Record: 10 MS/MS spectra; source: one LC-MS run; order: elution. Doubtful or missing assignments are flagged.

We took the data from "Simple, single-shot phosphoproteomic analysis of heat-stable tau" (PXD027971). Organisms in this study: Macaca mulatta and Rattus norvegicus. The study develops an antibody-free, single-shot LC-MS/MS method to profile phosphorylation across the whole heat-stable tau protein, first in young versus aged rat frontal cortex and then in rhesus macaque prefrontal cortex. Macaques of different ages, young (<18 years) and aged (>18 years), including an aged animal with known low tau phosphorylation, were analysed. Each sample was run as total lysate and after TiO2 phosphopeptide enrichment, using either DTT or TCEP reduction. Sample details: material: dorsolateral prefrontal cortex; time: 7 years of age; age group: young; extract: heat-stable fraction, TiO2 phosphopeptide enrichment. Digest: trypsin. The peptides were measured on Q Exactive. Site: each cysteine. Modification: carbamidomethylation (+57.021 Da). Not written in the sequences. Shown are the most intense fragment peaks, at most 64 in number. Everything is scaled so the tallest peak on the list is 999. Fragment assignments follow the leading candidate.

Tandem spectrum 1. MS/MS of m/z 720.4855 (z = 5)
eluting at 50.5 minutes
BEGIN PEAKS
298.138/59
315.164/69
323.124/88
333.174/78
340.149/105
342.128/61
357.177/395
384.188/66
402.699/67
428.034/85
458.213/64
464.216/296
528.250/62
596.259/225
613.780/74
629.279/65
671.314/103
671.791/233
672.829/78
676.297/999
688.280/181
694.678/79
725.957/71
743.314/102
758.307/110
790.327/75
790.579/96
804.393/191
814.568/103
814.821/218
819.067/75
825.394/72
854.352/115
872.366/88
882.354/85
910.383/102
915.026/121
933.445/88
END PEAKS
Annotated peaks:
- 315.164: y3-H2O
- 333.174: y3
- 340.149: b3-NH3
- 342.128: PED internal
- 357.177: b3
- 402.699: y7++
- 458.213: y8-H2O++
- 464.216: y4
- 596.259: y10++
- 676.297: y6
- 688.280: y12-H3PO4++
- 804.393: y7
- 933.445: y8
Interpretation: NLESEGKPEDEGS(ph)TEDEAKS(ph)DEEEKPDMEGK
Reliability: low, 40%
Other possibilities: NLESEGKPEDEGST(ph)EDEAKS(ph)DEEEKPDMEGK [very low, 20%]; NLES(ph)EGKPEDEGSTEDEAKS(ph)DEEEKPDMEGK [very low, 15%]; NLESEGKPEDEGS(ph)T(ph)EDEAKSDEEEKPDMEGK [very low, 5%]

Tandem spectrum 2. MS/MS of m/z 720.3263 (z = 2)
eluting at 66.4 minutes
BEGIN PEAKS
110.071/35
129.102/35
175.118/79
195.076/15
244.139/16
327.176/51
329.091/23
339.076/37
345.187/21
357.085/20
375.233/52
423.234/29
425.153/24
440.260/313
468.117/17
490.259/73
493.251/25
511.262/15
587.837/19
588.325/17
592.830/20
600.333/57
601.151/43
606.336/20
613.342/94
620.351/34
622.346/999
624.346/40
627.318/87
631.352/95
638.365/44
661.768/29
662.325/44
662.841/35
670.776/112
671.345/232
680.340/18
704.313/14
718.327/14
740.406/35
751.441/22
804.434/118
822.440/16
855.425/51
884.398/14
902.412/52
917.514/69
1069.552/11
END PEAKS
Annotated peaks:
- 175.118: y1
- 244.139: b2
- 327.176: b3-H3PO4
- 423.234: y4-NH3
- 425.153: b3
- 440.260: y4
- 511.262: b5-H3PO4
- 620.351: y6-H3PO4
- 624.346: b6-H3PO4
- 704.313: b6-H2O
- 718.327: y6
- 902.412: b8-H3PO4
- 917.514: y9-H3PO4
Interpretation: SRT(ph)PSLPT(ph)PPAR
Reliability: medium, 70%
Other possibilities: S(ph)RTPSLPT(ph)PPAR [very low, 20%]; SRT(ph)PS(ph)LPTPPAR [very low, 5%]
Organism: Macaca mulatta

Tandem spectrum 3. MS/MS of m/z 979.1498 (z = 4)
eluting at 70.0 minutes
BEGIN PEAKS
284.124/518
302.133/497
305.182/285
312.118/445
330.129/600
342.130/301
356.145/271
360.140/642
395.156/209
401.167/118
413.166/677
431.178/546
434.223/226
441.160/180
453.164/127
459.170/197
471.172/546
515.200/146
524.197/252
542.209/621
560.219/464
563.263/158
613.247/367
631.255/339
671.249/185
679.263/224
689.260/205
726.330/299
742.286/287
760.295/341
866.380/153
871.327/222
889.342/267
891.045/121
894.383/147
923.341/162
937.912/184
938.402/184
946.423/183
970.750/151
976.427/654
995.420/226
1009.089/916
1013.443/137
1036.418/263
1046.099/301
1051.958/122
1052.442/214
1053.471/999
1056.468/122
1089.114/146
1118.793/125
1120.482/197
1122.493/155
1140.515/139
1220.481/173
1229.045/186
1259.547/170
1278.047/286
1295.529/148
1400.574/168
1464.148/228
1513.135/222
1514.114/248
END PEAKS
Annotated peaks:
- 284.124: b3-H2O
- 302.133: b3
- 305.182: y3
- 312.118: EEA-H2O internal
- 330.129: EEA internal
- 342.130: ETE-H2O internal
- 356.145: EEP internal
- 360.140: ETE internal
- 413.166: b4-H2O
- 431.178: b4
- 434.223: y4
- 459.170: EEAE internal
- 471.172: PEED internal
- 542.209: b5-H2O
- 560.219: b5
- 563.263: y5
- 613.247: b6-H2O
- 631.255: b6
- 679.263: y11++
- 726.330: y6
- 742.286: b7-H2O
- 760.295: b7
- 871.327: b8-H2O
- 889.342: b8
- 938.402: y8-H2O
- 946.423: y17-H3PO4++
- 995.420: y17++
- 1009.089: y26+++
- 1051.958: y18++
- 1053.471: y9
- 1118.793: y29+++
- 1120.482: y19++
- 1122.493: y10-H3PO4
- 1220.481: y10
- 1229.045: y22-H3PO4++
- 1259.547: y11-H3PO4
- 1278.047: y22++
- 1464.148: y26-H3PO4++
- 1513.135: y26++
Interpretation: AETEEAEEPEEDGEEHICVSASKHS(ph)PTEYEESAK
Reliability: fairly high, 85%
Other possibilities: AETEEAEEPEEDGEEHICVS(ph)ASKHSPTEYEESAK [very low, 5%]
Modifications: phosphorylation on S25; Monoisotopic mass: 3912.5681 Da

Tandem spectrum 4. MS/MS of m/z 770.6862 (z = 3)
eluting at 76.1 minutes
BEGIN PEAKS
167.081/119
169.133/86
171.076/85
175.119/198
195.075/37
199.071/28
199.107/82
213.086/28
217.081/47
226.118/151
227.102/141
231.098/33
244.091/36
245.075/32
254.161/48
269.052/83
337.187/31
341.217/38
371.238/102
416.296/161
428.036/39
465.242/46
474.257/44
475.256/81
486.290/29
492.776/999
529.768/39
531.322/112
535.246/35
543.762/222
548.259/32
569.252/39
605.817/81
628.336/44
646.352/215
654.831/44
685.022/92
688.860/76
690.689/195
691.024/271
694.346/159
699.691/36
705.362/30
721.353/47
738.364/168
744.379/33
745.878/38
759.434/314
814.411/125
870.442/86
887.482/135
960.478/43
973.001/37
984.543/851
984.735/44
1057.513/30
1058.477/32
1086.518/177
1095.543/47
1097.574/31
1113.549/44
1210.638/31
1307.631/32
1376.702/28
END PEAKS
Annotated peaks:
- 171.076: b2-H3PO4
- 175.119: y1
- 199.107: PE-CO internal
- 226.118: PQ internal
- 227.102: PE internal
- 269.052: b2
- 416.296: y3
- 492.776: y8++
- 531.322: y4
- 569.252: PQLDD internal
- 605.817: y10++
- 628.336: y5-H2O
- 646.352: y5
- 688.860: y12-H3PO4++
- 745.878: y13-H3PO4++
- 759.434: y6
- 984.543: y8
- 1210.638: y10
- 1376.702: y12-H3PO4
Interpretation: TS(ph)PLKDNPS(ph)PEPQLDDIKR
Reliability: fairly high, 95%
Modifications: phosphorylation on S2 and phosphorylation on S9; Monoisotopic mass: 2309.0342 Da

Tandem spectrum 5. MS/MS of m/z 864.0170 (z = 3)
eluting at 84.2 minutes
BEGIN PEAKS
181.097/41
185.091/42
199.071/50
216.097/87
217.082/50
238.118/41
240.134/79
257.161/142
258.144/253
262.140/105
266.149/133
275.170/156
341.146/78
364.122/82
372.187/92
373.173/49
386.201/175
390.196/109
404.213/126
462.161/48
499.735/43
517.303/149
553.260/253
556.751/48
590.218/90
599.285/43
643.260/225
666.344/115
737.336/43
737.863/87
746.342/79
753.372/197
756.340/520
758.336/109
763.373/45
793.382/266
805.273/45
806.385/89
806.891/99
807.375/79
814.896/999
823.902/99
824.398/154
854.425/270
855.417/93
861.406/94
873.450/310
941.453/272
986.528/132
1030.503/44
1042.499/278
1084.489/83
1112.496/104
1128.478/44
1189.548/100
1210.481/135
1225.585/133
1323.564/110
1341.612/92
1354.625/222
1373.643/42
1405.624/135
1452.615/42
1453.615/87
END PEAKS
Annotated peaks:
- 199.071: b2-NH3
- 216.097: b2
- 262.140: y2
- 341.146: PDQ internal
- 372.187: y3-H2O
- 373.173: y3-NH3
- 390.196: y3
- 553.260: y4
- 666.344: y5
- 753.372: y6
- 805.273: b7-NH3
- 854.425: y7
- 941.453: y8
- 1042.499: y9
- 1189.548: y10
- 1341.612: y12-CH4SO
- 1405.624: y12
Interpretation: QSS(ph)PDQVS(ph)PVSEM(ox)TSTSLYQDK
Reliability: fairly high, 95%
Modifications: phosphorylation on S3, phosphorylation on S8 and oxidation on M13; Monoisotopic mass: 2589.0231 Da

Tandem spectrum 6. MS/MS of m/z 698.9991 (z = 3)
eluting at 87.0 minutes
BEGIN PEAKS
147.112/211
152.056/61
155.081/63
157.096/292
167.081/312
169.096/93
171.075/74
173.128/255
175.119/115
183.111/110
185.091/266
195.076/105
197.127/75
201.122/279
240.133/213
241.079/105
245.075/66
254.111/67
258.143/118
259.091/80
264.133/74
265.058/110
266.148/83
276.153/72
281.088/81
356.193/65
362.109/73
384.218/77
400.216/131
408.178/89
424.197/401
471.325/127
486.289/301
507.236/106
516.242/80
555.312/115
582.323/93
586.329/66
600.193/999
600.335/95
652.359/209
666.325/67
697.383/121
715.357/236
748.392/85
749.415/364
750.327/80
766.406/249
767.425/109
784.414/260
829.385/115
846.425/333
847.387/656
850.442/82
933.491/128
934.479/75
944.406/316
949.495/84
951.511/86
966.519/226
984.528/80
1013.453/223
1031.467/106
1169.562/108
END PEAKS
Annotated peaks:
- 147.112: y1
- 157.096: SP-CO internal
- 167.081: SP-H2O internal
- 173.128: a2
- 183.111: b2-H2O
- 185.091: SP internal
- 201.122: b2
- 258.143: y2-H2O
- 265.058: S(ph)P internal
- 276.153: y2
- 281.088: LS(ph) internal
- 362.109: PPS(ph) internal
- 400.216: SPSK internal
- 424.197: y7++
- 486.289: y4
- 507.236: y9-H2O++
- 516.242: y9++
- 555.312: y5-H3PO4
- 582.323: b6-H2O
- 600.335: b6
- 652.359: y6-H3PO4
- 697.383: b7
- 749.415: y7-H3PO4
- 766.406: b8-H2O
- 784.414: b8
- 829.385: y7-H2O
- 847.387: y7
- 933.491: y9-H3PO4
- 966.519: b10-H3PO4
- 1031.467: y9
Interpretation: LSPSKSPSLS(ph)PSPPS(ph)PLEK
Reliability: fairly high, 90%
Other possibilities: LSPSKSPSLSPS(ph)PPS(ph)PLEK [very low, 5%]
Modifications: phosphorylation on S10 and phosphorylation on S15; Monoisotopic mass: 2093.9687 Da

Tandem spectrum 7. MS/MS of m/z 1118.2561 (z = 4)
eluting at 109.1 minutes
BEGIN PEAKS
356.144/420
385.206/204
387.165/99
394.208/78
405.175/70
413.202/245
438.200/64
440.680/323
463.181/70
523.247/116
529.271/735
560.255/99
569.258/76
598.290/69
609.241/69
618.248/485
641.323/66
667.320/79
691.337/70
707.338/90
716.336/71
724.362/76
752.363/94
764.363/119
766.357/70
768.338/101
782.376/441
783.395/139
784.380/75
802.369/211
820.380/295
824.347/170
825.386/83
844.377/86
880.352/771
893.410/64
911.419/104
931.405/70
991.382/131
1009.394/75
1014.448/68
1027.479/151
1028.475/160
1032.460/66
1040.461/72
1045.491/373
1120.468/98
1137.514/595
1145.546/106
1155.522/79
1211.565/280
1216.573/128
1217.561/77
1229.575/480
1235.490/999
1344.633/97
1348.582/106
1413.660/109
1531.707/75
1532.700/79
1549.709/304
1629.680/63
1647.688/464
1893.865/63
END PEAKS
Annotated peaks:
- 356.144: PEE internal
- 387.165: b3-H2O
- 394.208: PPAQ internal
- 405.175: b3
- 413.202: PSDL internal
- 440.680: y7++
- 463.181: YPSD internal
- 523.247: b9++
- 529.271: y4
- 569.258: y10-H3PO4++
- 598.290: y5-H3PO4
- 609.241: y10-H2O++
- 618.248: y10++
- 691.337: b6
- 782.376: y7-H3PO4
- 802.369: b7-H2O
- 820.380: b7
- 824.347: y14++
- 880.352: y7
- 911.419: y8-H3PO4
- 991.382: y8-H2O
- 1009.394: y8
- 1027.479: b9-H2O
- 1028.475: b9-H2O iso1
- 1040.461: y9-H3PO4
- 1045.491: b9
- 1137.514: y10-H3PO4
- 1211.565: b11-H2O
- 1229.575: b11
- 1235.490: y10
- 1348.582: y11
- 1549.709: y14-H3PO4
- 1629.680: y14-H2O
- 1647.688: y14
Interpretation: EFQTGKEPQPSPPAQETGYSTLAQSYPSDLPEEPSS(ph)PQER
Reliability: fairly high, 85%
Modifications: phosphorylation on S36; Monoisotopic mass: 4468.9860 Da

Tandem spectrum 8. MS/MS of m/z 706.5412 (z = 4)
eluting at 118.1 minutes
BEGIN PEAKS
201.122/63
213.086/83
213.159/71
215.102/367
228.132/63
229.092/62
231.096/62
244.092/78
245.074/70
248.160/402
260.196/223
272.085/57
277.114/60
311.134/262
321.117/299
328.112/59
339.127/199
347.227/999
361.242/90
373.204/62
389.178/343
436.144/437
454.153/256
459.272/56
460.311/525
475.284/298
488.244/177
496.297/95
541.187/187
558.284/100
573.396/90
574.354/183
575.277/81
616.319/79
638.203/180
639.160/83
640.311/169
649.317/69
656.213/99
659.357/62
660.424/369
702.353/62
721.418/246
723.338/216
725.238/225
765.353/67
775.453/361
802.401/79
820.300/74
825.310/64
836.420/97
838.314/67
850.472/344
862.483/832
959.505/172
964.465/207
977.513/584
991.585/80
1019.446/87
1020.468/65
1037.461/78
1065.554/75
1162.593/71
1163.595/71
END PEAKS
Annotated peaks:
- 215.102: b2
- 248.160: y2
- 361.242: y3
- 475.284: y4
- 574.354: y5
- 616.319: y11-H3PO4++
- 721.418: y6
- 850.472: y7
- 1065.554: y9
- 1162.593: y10
- 1163.595: y10 iso1
Interpretation: DVMSDETNNEETES(ph)PSQEFVNITK
Reliability: medium, 75%
Other possibilities: DVMS(ph)DETNNEETESPSQEFVNITK [very low, 5%]

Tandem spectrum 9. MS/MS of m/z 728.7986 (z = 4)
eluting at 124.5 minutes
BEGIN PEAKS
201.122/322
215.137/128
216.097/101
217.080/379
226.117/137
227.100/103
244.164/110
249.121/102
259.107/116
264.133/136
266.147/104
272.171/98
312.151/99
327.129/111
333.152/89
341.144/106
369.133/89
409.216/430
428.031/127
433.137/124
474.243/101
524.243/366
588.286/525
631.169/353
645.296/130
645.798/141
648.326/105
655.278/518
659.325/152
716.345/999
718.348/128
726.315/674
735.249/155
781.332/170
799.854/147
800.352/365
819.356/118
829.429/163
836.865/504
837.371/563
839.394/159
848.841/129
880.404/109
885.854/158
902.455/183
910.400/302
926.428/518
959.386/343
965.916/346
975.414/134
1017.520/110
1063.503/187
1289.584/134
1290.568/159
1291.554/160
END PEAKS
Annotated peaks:
- 201.122: SI internal
- 216.097: QS internal
- 217.080: b2
- 227.100: PE internal
- 327.129: b3-H2O
- 333.152: FGQ internal
- 409.216: y3
- 524.243: y4
- 645.296: y11++
- 645.798: y11++ iso1
- 655.278: y5
- 726.315: y6
- 735.249: b7-H2O
- 836.865: y15-H3PO4++
- 837.371: y15-H3PO4++ iso1
- 839.394: y7
- 848.841: y14-NH3++
- 885.854: y15++
- 910.400: y16-H3PO4++
- 926.428: y8
- 959.386: y16++
- 1063.503: y9
- 1289.584: y11
Interpretation: SEQSSM(ox)SIEFGQES(ph)PEHSLAMDFSR
Reliability: fairly high, 90%
Modifications: oxidation on M6 and phosphorylation on S14; Monoisotopic mass: 2911.1678 Da

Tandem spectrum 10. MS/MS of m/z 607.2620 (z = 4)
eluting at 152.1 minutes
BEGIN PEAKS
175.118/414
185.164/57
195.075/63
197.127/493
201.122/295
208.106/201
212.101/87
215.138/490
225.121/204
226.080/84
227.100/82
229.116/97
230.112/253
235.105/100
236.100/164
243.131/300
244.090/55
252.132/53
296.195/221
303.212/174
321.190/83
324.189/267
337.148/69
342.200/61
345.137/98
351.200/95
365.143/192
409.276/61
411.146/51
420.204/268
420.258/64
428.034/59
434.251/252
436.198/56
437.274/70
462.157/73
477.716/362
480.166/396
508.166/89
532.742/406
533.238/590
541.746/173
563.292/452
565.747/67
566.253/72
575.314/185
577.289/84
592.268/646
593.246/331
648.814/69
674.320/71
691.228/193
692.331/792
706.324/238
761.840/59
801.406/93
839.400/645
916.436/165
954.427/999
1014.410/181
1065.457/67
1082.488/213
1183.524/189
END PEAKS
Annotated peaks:
- 175.118: y1
- 201.122: DL-CO internal
- 212.101: TQ-H2O internal
- 215.138: a2
- 225.121: b2-H2O
- 227.100: PE internal
- 229.116: DL internal
- 230.112: TQ internal
- 243.131: b2
- 244.090: QD internal
- 303.212: y2
- 324.189: b3-H2O
- 342.200: b3
- 345.137: TQD internal
- 420.204: y6++
- 434.251: y3
- 437.274: b4-H2O
- 477.716: y7++
- 532.742: y8-H2O++
- 533.238: y8-NH3++
- 541.746: y8++
- 563.292: y4
- 592.268: y9++
- 648.814: y10++
- 674.320: y5-H2O
- 692.331: y5
- 706.324: y11++
- 761.840: y12-H2O++
- 839.400: y6
- 954.427: y7
- 1065.457: y8-NH3
- 1082.488: y8
- 1183.524: y9
Interpretation: ELVLS(ph)S(ph)PEDLTQDFEEMKR
Reliability: high, 99%
Modifications: phosphorylation on S5 and phosphorylation on S6; Monoisotopic mass: 2425.0161 Da